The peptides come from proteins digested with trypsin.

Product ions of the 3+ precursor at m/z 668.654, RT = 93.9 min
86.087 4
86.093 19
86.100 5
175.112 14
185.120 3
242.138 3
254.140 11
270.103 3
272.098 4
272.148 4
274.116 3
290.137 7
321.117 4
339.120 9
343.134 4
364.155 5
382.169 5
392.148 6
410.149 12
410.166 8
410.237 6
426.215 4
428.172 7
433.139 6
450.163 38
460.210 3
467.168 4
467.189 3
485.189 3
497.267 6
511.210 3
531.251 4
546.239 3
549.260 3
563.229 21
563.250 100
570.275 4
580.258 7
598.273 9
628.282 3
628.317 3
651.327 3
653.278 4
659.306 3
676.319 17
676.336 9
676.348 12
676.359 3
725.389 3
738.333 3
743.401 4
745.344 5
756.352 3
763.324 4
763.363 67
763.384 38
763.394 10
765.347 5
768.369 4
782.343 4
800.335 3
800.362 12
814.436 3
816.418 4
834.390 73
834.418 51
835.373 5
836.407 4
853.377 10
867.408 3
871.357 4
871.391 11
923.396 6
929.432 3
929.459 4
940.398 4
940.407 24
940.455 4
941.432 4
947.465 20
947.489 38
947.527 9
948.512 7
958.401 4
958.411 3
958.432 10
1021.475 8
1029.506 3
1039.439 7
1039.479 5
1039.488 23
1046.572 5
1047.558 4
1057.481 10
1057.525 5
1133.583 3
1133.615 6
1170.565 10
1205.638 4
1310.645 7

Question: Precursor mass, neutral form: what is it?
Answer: M = (m/z − 1.00728) × 3 = 2002.940 Da.

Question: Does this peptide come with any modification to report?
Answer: Yes, record carbamidomethylation on C18.

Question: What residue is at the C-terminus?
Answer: Residue: arginine (R).

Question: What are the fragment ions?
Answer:
563.250	y4
676.348	y5 +I
763.384	y6 +S
834.418	y7 +A
947.489	y8 +I
1046.572	y9 +V
1133.583	y10 +S
270.103	b3 +DGP
428.172	b5 +SA
485.189	b6 +G
598.273	b7 +I
800.362	b9 +AM
871.391	b10 +A
958.432	b11 +S
1057.481	b12 +V
1170.565	b13 +I
433.139	y3-NH3
546.239	y4-NH3
659.306	y5-NH3
816.418	y7-H2O
410.166	b5-H2O
467.189	b6-H2O
580.258	b7-H2O
782.343	b9-H2O
853.377	b10-H2O
940.407	b11-H2O
1039.488	b12-H2O
1310.645	b15-H2O
497.267	internal PSAGIA
86.093	Imm-L/I

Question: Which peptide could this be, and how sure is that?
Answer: DGPSAGIAMASVIASILC[+57.0215]DR
Assignment confidence: very high, 99%
Runners-up: none close

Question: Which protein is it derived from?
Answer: Lon protease (lon, A0A6F8EKQ1, Helicobacter pylori), residues 737 to 756.

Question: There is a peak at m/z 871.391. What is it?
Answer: m/z: 871.391 | Ion: b10 | Description: the first 10 residues (DGPSAGIAMA), charge 1+

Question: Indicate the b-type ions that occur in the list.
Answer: b3, b5, b6, b7, b9, b10, b11, b12 and b13.